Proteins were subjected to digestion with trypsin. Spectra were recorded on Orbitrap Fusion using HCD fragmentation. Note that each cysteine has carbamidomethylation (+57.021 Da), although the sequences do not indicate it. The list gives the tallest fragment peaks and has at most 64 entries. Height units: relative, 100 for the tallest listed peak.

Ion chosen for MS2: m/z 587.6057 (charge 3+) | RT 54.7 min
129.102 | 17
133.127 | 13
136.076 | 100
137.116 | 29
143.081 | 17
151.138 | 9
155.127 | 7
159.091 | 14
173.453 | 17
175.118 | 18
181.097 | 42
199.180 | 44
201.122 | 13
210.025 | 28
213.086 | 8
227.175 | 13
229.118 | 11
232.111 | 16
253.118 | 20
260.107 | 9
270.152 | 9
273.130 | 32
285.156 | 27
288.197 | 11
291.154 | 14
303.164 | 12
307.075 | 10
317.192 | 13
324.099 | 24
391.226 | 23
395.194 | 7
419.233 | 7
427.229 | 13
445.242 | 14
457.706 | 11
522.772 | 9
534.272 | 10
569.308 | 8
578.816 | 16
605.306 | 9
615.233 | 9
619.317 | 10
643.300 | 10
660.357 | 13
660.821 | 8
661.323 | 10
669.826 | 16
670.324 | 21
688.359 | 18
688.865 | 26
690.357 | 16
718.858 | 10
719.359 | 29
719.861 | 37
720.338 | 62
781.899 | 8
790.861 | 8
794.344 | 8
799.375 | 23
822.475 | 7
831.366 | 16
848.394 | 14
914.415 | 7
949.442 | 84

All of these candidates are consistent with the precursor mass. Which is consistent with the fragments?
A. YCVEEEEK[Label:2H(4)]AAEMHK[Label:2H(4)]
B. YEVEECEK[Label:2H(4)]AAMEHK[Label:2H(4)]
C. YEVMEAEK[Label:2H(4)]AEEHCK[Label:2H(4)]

Selected: A, YCVEEEEK[Label:2H(4)]AAEMHK[Label:2H(4)]. Matched b and y fragment ions: 11 for A, 6 for B and 2 for C.

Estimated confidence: 99%
Explained peaks:
136.08  imm(Y)
719.86  y12 2+ M+1
719.36  y12 2+
324.10  b2
799.38  y13 2+
670.32  y11 2+ M+1
690.36  y6
669.83  y11 2+
133.13  y1-H2O
288.20  y2
661.32  y11-H2O 2+ M+1
619.32  y5
605.31  y10 2+
151.14  y1
660.82  y11-H2O 2+
790.86  y13-NH3 2+
822.48  y7
419.23  y3